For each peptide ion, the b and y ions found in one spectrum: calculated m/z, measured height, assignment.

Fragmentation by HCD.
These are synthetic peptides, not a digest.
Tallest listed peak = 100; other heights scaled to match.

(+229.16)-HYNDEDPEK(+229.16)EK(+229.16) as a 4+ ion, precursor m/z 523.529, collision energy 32
m/z=265.650, I=25 b2++ / m/z=322.671, I=8 b3++ / m/z=376.276, I=4 y1+ / m/z=380.185, I=15 b4++ / m/z=431.792, I=4 y3++ /
m/z=444.706, I=10 b5++ / m/z=496.313, I=2 y4++ / m/z=502.220, I=50 b6++ / m/z=530.292, I=3 b2+ / m/z=544.839, I=100 y5++ /
m/z=602.353, I=12 y6++ / m/z=666.874, I=14 y7++ / m/z=724.388, I=12 y8++ / m/z=781.409, I=30 y9++ / m/z=1003.432, I=3 b6+

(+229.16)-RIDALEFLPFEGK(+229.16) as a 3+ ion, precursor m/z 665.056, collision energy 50
m/z=193.639, I=5 b1++ / m/z=307.695, I=100 b3++ / m/z=343.213, I=18 b4++ / m/z=376.276, I=10 y1+ / m/z=386.271, I=19 b1+ /
m/z=399.755, I=14 b5++ / m/z=433.297, I=38 y2+ / m/z=464.277, I=21 b6++ / m/z=499.355, I=4 b2+ / m/z=537.811, I=2 b7++ /
m/z=562.340, I=25 y3+ / m/z=614.382, I=38 b3+ / m/z=685.419, I=17 b4+ / m/z=709.408, I=18 y4+ / m/z=798.503, I=12 b5+ /
m/z=806.461, I=9 y5+ / m/z=927.546, I=23 b6+ / m/z=1074.615, I=2 b7+

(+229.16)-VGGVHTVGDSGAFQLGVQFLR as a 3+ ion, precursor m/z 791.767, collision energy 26
m/z=390.732, I=60 b6++ / m/z=440.266, I=20 b7++ / m/z=526.290, I=60 b9++ / m/z=569.806, I=20 b10++ / m/z=598.317, I=40 b11++ /
m/z=633.836, I=100 b12++ / m/z=707.370, I=40 b13++ / m/z=719.420, I=40 y6+ / m/z=771.399, I=80 b14++ / m/z=827.941, I=40 b15++ /
m/z=832.504, I=40 y7+ / m/z=960.562, I=20 y8+ / m/z=1107.631, I=20 y9+

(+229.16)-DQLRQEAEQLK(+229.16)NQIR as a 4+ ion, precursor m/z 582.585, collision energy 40
m/z=175.119, I=100 y1+ / m/z=288.203, I=10 y2+ / m/z=345.197, I=74 b1+ / m/z=371.724, I=32 b4++ / m/z=416.262, I=7 y3+ /
m/z=435.753, I=9 b5++ / m/z=444.285, I=7 y5++ / m/z=473.256, I=57 b2+ / m/z=500.275, I=29 b6++ / m/z=500.827, I=4 y6++ /
m/z=530.305, I=13 y4+ / m/z=535.793, I=23 b7++ / m/z=564.856, I=28 y7++ / m/z=581.334, I=4 y12+++ / m/z=586.340, I=34 b3+ /
m/z=600.012, I=28 b11+++ / m/z=600.315, I=54 b8++ / m/z=619.029, I=3 y13+++ / m/z=629.377, I=21 y8++ / m/z=638.027, I=24 b12+++ /
m/z=661.715, I=36 y14+++ / m/z=664.344, I=30 b9++ / m/z=664.896, I=35 y9++ / m/z=680.713, I=24 b13+++ / m/z=718.407, I=26 b14+++ /
m/z=720.886, I=14 b10++ / m/z=729.417, I=24 y10++ / m/z=793.447, I=18 y11++ / m/z=870.500, I=2 b5+ / m/z=887.562, I=2 y5+ /
m/z=999.542, I=5 b6+ / m/z=1199.622, I=2 b8+

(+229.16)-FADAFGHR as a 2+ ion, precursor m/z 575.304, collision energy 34
m/z=175.119, I=76 y1+ / m/z=312.178, I=4 y2+ / m/z=369.199, I=4 y3+ / m/z=377.239, I=17 b1+ / m/z=448.276, I=8 b2+ /
m/z=488.248, I=9 b7++ / m/z=516.268, I=5 y4+ / m/z=563.303, I=92 b3+ / m/z=587.305, I=100 y5+ / m/z=634.340, I=14 b4+ /
m/z=702.332, I=7 y6+ / m/z=773.369, I=17 y7+ / m/z=838.430, I=30 b6+ / m/z=975.489, I=20 b7+

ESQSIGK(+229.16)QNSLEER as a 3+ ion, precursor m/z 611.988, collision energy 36
m/z=175.119, I=22 y1+ / m/z=217.082, I=2 b2+ / m/z=304.162, I=16 y2+ / m/z=432.173, I=2 b4+ / m/z=433.204, I=6 y3+ /
m/z=480.272, I=2 b7++ / m/z=546.288, I=6 y4+ / m/z=616.843, I=8 y8++ / m/z=633.320, I=12 y5+ / m/z=645.354, I=100 y9++ /
m/z=701.896, I=25 y10++ / m/z=745.412, I=46 y11++ / m/z=747.363, I=12 y6+ / m/z=809.442, I=8 y12++ / m/z=830.423, I=2 b13++ /
m/z=852.958, I=2 y13++ / m/z=875.422, I=13 y7+

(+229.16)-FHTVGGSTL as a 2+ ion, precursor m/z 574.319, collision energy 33
m/z=132.102, I=20 y1+ / m/z=233.150, I=65 y2+ / m/z=357.710, I=34 b4++ / m/z=377.239, I=15 b1+ / m/z=386.221, I=51 b5++ /
m/z=414.732, I=100 b6++ / m/z=434.225, I=6 y5+ / m/z=458.248, I=70 b7++ / m/z=508.772, I=73 b8++ / m/z=514.298, I=49 b2+ /
m/z=533.293, I=8 y6+ / m/z=615.345, I=55 b3+ / m/z=714.414, I=54 b4+ / m/z=771.435, I=32 b5+ / m/z=828.457, I=43 b6+ /
m/z=915.489, I=21 b7+

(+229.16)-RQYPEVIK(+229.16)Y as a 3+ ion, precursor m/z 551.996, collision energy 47
m/z=182.081, I=5 y1+ / m/z=193.639, I=25 b1++ / m/z=257.669, I=23 b2++ / m/z=339.200, I=12 b3++ / m/z=386.271, I=100 b1+ /
m/z=387.727, I=22 b4++ / m/z=452.248, I=97 b5++ / m/z=501.782, I=14 b6++ / m/z=514.330, I=14 b2+ / m/z=539.339, I=83 y2+ /
m/z=558.324, I=3 b7++ / m/z=652.423, I=41 y3+ / m/z=677.393, I=19 b3+ / m/z=751.492, I=16 y4+ / m/z=774.446, I=8 b4+ /
m/z=880.534, I=9 y5+ / m/z=903.489, I=88 b5+ / m/z=977.587, I=8 y6+ / m/z=1002.557, I=16 b6+ / m/z=1115.641, I=3 b7+

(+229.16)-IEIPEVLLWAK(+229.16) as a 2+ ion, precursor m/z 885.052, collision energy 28
m/z=343.254, I=25 b1+ / m/z=376.276, I=24 y1+ / m/z=447.313, I=25 y2+ / m/z=472.297, I=58 b2+ / m/z=585.381, I=100 b3+ /
m/z=633.392, I=24 y3+ / m/z=682.434, I=1 b4+ / m/z=746.476, I=14 y4+ / m/z=811.476, I=9 b5+ / m/z=859.560, I=13 y5+ /
m/z=910.545, I=12 b6+ / m/z=958.629, I=7 y6+ / m/z=1023.629, I=13 b7+ / m/z=1087.671, I=3 y7+ / m/z=1136.713, I=16 b8+ /
m/z=1184.724, I=76 y8+ / m/z=1297.808, I=12 y9+ / m/z=1322.792, I=6 b9+ / m/z=1393.829, I=5 b10+ / m/z=1426.851, I=11 y10+